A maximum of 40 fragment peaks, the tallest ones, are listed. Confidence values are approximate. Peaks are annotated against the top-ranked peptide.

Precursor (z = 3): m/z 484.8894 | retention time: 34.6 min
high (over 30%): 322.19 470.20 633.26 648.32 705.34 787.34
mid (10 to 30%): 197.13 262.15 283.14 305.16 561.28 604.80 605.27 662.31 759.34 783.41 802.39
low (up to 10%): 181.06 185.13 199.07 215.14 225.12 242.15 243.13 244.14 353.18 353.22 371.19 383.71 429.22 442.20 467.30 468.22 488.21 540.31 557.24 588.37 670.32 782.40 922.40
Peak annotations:
322.19  y2+
648.32  y4+
705.34  y5+
802.39  y6+
561.28  y8++
604.80  y9++
662.31  y10++
488.21  b4+
305.16  y2-NH3+
468.22  y3-NH3+
470.20  b4-H2O+
633.26  b5-H2O+
787.34  b7-H2O+
557.24  b9-H2O++
244.14  internal SR
Interpretation: EDSRYPGYYFR (very high)
PTMs: none; Elemental formula: C67H89N17O20; Theoretical neutral mass: 1451.6470 Da; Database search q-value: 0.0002; Protein: Adenylylsulfate reductase, alpha subunit (apsA, Q8KE27); Position in protein: 609-619; Residues whose order the peaks leave open: F10-R11

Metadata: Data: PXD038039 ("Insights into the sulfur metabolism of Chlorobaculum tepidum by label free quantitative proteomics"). Source species: Chlorobaculum tepidum TLS. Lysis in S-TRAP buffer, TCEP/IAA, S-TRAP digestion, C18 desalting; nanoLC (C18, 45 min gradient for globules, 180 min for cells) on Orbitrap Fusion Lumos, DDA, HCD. Sample conditions: material: extracellular sulfur globules; time: 40 hours post incubation. The sample was digested using trypsin. Fragmentation method: HCD.